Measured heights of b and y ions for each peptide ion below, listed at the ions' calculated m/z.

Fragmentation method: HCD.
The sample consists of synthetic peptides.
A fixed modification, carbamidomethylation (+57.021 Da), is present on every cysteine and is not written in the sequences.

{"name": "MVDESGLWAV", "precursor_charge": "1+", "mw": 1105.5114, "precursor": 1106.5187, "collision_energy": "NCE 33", "ions": [[231.116, 33, "b2"], [346.143, 100, "b3"], [475.186, 47, "b4"], [619.239, 61, "b6"], [732.323, 36, "b7"], [918.403, 51, "b8"], [989.440, 79, "b9"]]}

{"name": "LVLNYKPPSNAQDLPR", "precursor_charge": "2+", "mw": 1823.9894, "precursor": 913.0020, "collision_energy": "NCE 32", "ions": [[175.119, 1, "y1"], [213.160, 13, "b2"], [272.172, 3, "y2"], [326.244, 4, "b3"], [385.256, 11, "y3"], [440.287, 8, "b4"], [499.257, 1, "y9^2"], [500.283, 1, "y4"], [547.783, 12, "y10^2"], [603.350, 6, "b5"], [611.831, 4, "y11^2"], [628.341, 1, "y5"], [693.362, 1, "y12^2"], [699.378, 1, "y6"], [731.445, 1, "b6"], [750.384, 2, "y13^2"], [806.926, 3, "y14^2"], [813.421, 1, "y7"], [828.498, 2, "b7"], [856.460, 1, "y15^2"], [900.453, 2, "y8"], [997.506, 8, "y9"], [1094.559, 100, "y10"], [1222.654, 10, "y11"], [1385.717, 4, "y12"], [1440.748, 1, "b13"], [1499.760, 3, "y13"], [1612.844, 1, "y14"]]}

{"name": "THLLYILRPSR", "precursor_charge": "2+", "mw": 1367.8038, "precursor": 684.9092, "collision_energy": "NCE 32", "ions": [[175.119, 22, "y1"], [239.114, 100, "b2"], [352.198, 77, "b3"], [359.204, 24, "y3"], [465.282, 23, "b4"], [509.314, 6, "y8^2"], [515.305, 5, "y4"], [565.856, 19, "y9^2"], [628.345, 14, "b5"], [634.385, 20, "y10^2"], [741.473, 13, "y6"], [854.513, 3, "b7"], [904.536, 18, "y7"], [1010.615, 11, "b8"], [1017.620, 24, "y8"], [1130.704, 25, "y9"], [1194.699, 6, "b10"]]}

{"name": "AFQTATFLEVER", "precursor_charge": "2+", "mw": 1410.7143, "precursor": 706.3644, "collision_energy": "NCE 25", "ions": [[175.119, 5, "y1"], [219.113, 23, "b2"], [304.162, 9, "y2"], [347.171, 24, "b3"], [403.230, 12, "y3"], [447.240, 1, "y7^2"], [448.219, 14, "b4"], [519.256, 10, "b5"], [532.273, 24, "y4"], [533.282, 1, "y9^2"], [597.312, 20, "y10^2"], [620.304, 4, "b6"], [645.357, 32, "y5"], [670.846, 4, "y11^2"], [767.372, 2, "b7"], [792.425, 42, "y6"], [880.456, 1, "b8"], [893.473, 100, "y7"], [964.510, 53, "y8"], [1009.499, 1, "b9"], [1065.557, 89, "y9"], [1193.616, 24, "y10"]]}

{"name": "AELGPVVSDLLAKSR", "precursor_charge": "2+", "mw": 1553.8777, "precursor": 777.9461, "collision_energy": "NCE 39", "ions": [[175.119, 19, "y1"], [201.087, 55, "b2"], [262.151, 13, "y2"], [314.171, 4, "b3"], [371.193, 5, "b4"], [390.246, 11, "y3"], [401.743, 1, "y7^2"], [445.259, 4, "y8^2"], [461.283, 20, "y4"], [468.245, 1, "b5"], [494.793, 8, "y9^2"], [544.327, 2, "y10^2"], [567.314, 3, "b6"], [574.367, 18, "y5"], [592.854, 10, "y11^2"], [621.364, 9, "y12^2"], [677.906, 1, "y13^2"], [687.451, 54, "y6"], [802.478, 21, "y7"], [889.510, 100, "y8"], [988.579, 81, "y9"], [1087.647, 19, "y10"], [1184.700, 39, "y11"], [1241.721, 35, "y12"], [1354.805, 7, "y13"]]}

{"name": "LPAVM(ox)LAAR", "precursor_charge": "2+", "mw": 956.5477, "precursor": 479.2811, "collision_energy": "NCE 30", "ions": [[175.119, 6, "y1"], [211.144, 11, "b2"], [246.156, 2, "y2"], [282.181, 5, "b3"], [317.193, 3, "y3"], [338.694, 1, "y6^2"], [381.250, 1, "b4"], [422.739, 100, "y8^2"], [430.277, 4, "y4"], [528.285, 2, "b5"], [577.313, 10, "y5"], [676.381, 8, "y6"], [712.406, 3, "b7"], [747.418, 15, "y7"], [844.471, 7, "y8"]]}

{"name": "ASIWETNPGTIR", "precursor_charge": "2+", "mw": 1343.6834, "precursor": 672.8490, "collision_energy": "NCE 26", "ions": [[159.076, 4, "b2"], [175.119, 6, "y1"], [272.160, 9, "b3"], [288.203, 5, "y2"], [389.251, 4, "y3"], [446.272, 4, "y4"], [458.240, 19, "b4"], [537.272, 44, "y9^2"], [543.325, 71, "y5"], [587.282, 10, "b5"], [593.814, 14, "y10^2"], [637.330, 1, "y11^2"], [657.368, 36, "y6"], [688.330, 3, "b6"], [758.416, 93, "y7"], [802.373, 5, "b7"], [887.458, 100, "y8"], [1057.495, 1, "b10"], [1073.537, 93, "y9"], [1186.621, 3, "y10"]]}

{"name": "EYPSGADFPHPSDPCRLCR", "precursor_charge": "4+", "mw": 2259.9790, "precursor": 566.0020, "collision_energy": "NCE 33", "ions": [[175.119, 6, "y1"], [293.113, 3, "b2"], [387.515, 3, "y9^3"], [431.213, 100, "y6^2"], [433.201, 6, "y10^3"], [448.234, 1, "y3"], [465.552, 3, "y11^3"], [488.726, 1, "y7^2"], [514.575, 4, "y12^3"], [532.242, 3, "y8^2"], [534.219, 7, "b5"], [552.917, 2, "y13^3"], [576.596, 2, "y14^3"], [580.769, 44, "y9^2"], [595.603, 6, "y15^3"], [624.614, 13, "y16^3"], [649.298, 10, "y10^2"], [656.965, 7, "y17^3"], [697.824, 37, "y11^2"], [771.359, 12, "y12^2"], [828.872, 5, "y13^2"], [861.418, 11, "y6"], [864.391, 3, "y14^2"], [867.352, 1, "b8"], [892.901, 8, "y15^2"], [936.417, 11, "y16^2"]]}

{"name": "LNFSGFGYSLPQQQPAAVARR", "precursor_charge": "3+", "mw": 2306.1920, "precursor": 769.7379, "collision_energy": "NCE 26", "ions": [[175.119, 3, "y1"], [201.632, 1, "y3^2"], [228.134, 69, "b2"], [251.166, 1, "y4^2"], [322.204, 1, "y6^2"], [370.730, 5, "y7^2"], [375.203, 14, "b3"], [434.759, 2, "y8^2"], [462.235, 4, "b4"], [498.789, 2, "y9^2"], [519.256, 4, "b5"], [562.818, 1, "y10^2"], [572.363, 1, "y5"], [611.344, 33, "y11^2"], [666.325, 3, "b6"], [667.886, 10, "y12^2"], [711.402, 37, "y13^2"], [723.346, 1, "b7"], [740.453, 1, "y7"], [792.934, 24, "y14^2"], [821.445, 96, "y15^2"], [868.511, 1, "y8"], [886.409, 1, "b8"], [894.979, 36, "y16^2"], [923.490, 89, "y17^2"], [967.006, 100, "y18^2"], [973.441, 1, "b9"], [996.570, 1, "y9"], [1040.540, 79, "y19^2"], [1086.526, 1, "b10"], [1097.561, 13, "y20^2"], [1221.681, 1, "y11"]]}

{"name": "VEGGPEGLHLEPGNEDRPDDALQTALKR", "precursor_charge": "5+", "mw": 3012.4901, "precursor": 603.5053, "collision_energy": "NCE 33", "ions": [[175.119, 33, "y1"], [229.118, 73, "b2"], [244.171, 11, "y4^2"], [286.140, 6, "b3"], [294.695, 19, "y5^2"], [303.214, 10, "y2"], [358.724, 13, "y6^2"], [415.266, 7, "y7^2"], [416.298, 24, "y3"], [450.785, 6, "y8^2"], [461.928, 2, "y12^3"], [487.335, 41, "y4"], [500.271, 7, "y13^3"], [508.298, 3, "y9^2"], [581.299, 4, "y15^3"], [588.383, 100, "y5"], [600.306, 4, "y16^3"], [614.338, 14, "y11^2"], [632.657, 41, "y17^3"], [692.389, 9, "y12^2"], [713.366, 4, "y19^3"], [716.441, 47, "y6"], [749.902, 5, "y13^2"], [759.052, 20, "y20^3"], [814.424, 6, "y14^2"], [815.754, 10, "y22^3"], [871.445, 7, "y15^2"], [891.119, 11, "y24^3"], [899.956, 7, "y16^2"], [929.134, 5, "y26^3"], [948.482, 35, "y17^2"], [1013.003, 8, "y18^2"], [1069.545, 4, "y19^2"]]}

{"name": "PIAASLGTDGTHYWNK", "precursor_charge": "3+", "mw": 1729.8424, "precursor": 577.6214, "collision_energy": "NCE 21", "ions": [[147.113, 13, "y1"], [211.144, 23, "b2"], [282.181, 8, "b3"], [353.218, 4, "b4"], [453.217, 9, "y7^2"], [561.283, 6, "b12^2"], [589.765, 8, "y10^2"], [610.298, 3, "y4"], [646.307, 7, "y11^2"], [689.823, 17, "y12^2"], [711.404, 3, "b8"], [725.341, 17, "y13^2"], [747.357, 3, "y5"], [760.860, 100, "y14^2"], [817.402, 9, "y15^2"]]}

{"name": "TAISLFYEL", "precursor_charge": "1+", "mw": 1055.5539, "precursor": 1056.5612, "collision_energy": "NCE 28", "ions": [[173.092, 28, "b2"], [261.145, 12, "y2"], [286.176, 41, "b3"], [373.208, 100, "b4"], [424.208, 54, "y3"], [486.292, 82, "b5"], [571.276, 37, "y4"], [633.361, 85, "b6"], [684.360, 11, "y5"], [771.392, 8, "y6"], [796.424, 34, "b7"], [884.476, 8, "y7"], [925.467, 23, "b8"]]}

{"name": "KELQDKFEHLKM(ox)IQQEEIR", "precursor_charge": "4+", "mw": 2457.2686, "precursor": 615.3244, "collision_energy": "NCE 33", "ions": [[175.119, 100, "y1"], [258.145, 12, "b2"], [288.203, 91, "y2"], [297.164, 4, "b7^3"], [371.229, 9, "b3"], [401.706, 5, "y6^2"], [417.246, 40, "y3"], [445.243, 8, "b7^2"], [458.248, 4, "y7^2"], [466.258, 4, "b11^3"], [480.926, 8, "y11^3"], [509.764, 3, "b8^2"], [515.269, 6, "b12^3"], [546.288, 66, "y4"], [552.964, 10, "b13^3"], [578.293, 22, "b9^2"], [595.650, 6, "b14^3"], [595.814, 29, "y9^2"], [614.314, 21, "b5"], [615.661, 18, "y14^3"], [634.835, 25, "b10^2"], [638.336, 5, "b15^3"], [652.356, 12, "y10^2"], [654.003, 4, "y15^3"], [674.347, 92, "y5"], [681.351, 5, "b16^3"], [698.883, 16, "b11^2"], [720.885, 12, "y11^2"], [724.365, 5, "b17^3"], [734.384, 14, "y17^3"], [742.409, 14, "b6"], [772.401, 14, "b12^2"], [777.398, 18, "y18^3"], [802.405, 31, "y6"], [828.943, 8, "b13^2"], [858.941, 7, "y13^2"], [915.489, 16, "y7"], [980.501, 12, "y15^2"]]}